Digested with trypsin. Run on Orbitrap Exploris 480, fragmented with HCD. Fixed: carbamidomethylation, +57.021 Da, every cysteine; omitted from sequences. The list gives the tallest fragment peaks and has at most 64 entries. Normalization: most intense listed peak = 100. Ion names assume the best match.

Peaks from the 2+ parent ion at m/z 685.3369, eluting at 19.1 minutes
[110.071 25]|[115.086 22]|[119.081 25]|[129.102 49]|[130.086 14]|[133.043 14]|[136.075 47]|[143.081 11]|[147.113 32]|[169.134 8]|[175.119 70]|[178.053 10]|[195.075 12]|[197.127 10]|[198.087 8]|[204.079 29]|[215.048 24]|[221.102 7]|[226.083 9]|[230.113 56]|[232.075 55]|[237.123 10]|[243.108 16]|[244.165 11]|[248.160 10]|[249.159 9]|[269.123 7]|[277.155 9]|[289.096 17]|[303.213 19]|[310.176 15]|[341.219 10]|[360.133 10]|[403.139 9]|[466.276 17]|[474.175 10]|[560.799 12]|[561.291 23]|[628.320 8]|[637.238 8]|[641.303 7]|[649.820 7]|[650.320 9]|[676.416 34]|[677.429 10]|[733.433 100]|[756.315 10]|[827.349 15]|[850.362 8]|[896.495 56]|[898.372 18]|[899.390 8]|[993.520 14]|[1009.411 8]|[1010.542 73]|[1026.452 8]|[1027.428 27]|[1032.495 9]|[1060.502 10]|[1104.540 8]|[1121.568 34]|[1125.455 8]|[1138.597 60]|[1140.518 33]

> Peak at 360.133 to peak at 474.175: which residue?
Gap: 114.042 | Match: asparagine (N) | Residue mass: 114.043

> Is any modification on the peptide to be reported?
No, nothing to report.

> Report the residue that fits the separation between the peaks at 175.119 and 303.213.
The spacing of 128.094 matches lysine (K), whose residue mass is 128.095.

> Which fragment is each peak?
y1 (175.119), y2 (303.213), y3 (466.276), y5 (676.416), y6 (733.433), y7 (896.495), y8 (1010.542), y9 (1138.597), y10^2 (649.820), b2 (232.075), b3 (360.133), b4 (474.175), b5 (637.238), y8-17 (993.520), y9-17 (1121.568), y9-17^2 (561.291), y10-17^2 (641.303), a2 (204.079), int QN (243.108), int LY-28 (249.159), int LY (277.155), int CQ (289.096), int CQN (403.139), immonium C(cam) (133.043), immonium Y (136.075), y10^2 iso1 (650.320)

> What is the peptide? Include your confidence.
ACQNYGPLYKR [99%]
Likely interfering peptide: TQIEAATSDYDR [z=2] - b2 (230.113), y6 (756.315), y7 (827.349), y9 (1027.428), y10 (1140.518)